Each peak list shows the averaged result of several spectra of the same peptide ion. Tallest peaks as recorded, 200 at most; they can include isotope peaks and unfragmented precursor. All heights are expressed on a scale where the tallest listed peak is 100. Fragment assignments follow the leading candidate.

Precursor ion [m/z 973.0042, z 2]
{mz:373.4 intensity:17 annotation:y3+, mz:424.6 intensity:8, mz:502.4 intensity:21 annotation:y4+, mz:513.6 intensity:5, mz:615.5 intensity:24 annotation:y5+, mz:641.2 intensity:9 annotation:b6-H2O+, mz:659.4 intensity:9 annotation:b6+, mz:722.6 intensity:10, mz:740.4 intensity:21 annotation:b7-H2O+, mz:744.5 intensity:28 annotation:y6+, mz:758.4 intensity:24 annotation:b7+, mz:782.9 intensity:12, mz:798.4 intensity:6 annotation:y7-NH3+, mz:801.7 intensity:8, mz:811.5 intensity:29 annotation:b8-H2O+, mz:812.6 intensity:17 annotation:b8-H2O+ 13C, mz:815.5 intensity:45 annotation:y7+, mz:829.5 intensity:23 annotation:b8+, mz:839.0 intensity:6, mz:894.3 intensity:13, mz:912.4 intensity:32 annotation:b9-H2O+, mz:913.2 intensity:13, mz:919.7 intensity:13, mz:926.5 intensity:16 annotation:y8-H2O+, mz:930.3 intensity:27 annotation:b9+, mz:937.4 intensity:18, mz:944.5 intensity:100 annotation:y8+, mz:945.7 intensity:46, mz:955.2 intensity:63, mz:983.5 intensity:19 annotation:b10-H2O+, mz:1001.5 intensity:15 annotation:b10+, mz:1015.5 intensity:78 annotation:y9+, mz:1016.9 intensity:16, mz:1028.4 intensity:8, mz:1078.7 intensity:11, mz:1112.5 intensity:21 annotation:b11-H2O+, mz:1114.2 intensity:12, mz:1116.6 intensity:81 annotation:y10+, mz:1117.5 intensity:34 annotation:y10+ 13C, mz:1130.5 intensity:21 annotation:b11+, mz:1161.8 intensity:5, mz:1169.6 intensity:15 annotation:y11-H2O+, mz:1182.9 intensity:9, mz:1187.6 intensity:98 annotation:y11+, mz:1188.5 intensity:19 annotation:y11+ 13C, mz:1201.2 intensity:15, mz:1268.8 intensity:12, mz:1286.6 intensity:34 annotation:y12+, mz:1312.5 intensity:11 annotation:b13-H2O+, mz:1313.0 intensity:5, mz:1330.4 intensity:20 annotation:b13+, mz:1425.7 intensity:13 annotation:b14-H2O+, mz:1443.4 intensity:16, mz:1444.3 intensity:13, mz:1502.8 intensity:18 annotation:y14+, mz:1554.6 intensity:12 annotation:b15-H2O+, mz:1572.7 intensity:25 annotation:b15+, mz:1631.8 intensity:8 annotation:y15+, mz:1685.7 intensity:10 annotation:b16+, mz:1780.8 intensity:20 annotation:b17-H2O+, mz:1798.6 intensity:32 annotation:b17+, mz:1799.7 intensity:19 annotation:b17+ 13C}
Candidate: EALESEVATAEAELELLK [99%]
Mods: none
Elemental formula: C84H141N19O33
Calculated mass: 1943.9939 Da
Matched intensity: 76%
Bonds covered: 14 of 17
From protein: Structural maintenance of chromosomes protein 1 (psm1, O94383)
Organism: Schizosaccharomyces pombe
Order taken from the database: E1-L3, S5-E6

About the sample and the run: Organism(s): Schizosaccharomyces pombe. These are CID spectra. The fragment scans are low resolution (about ±0.5 m/z).